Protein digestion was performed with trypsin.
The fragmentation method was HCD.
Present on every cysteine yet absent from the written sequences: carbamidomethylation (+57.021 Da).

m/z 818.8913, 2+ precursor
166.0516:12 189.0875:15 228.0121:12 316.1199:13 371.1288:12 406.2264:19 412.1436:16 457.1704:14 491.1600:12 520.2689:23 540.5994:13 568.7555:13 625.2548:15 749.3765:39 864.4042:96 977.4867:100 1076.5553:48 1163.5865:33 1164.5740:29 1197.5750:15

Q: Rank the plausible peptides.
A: STGNNSVIDTQNGTTK
Confidence: very high

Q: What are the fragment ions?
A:
- y9, 977.4867
- y8, 864.4042
- y10, 1076.5553
- y7, 749.3765
- y11, 1163.5865
- y5, 520.2689
- y4, 406.2264
- b2, 189.0875
- b5-17, 457.1704

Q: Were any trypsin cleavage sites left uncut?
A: No, none.

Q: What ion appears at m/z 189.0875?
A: The peak at m/z 189.0875 comes from b2, that is, the first 2 residues (ST), charge 1+.

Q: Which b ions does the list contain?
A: b2.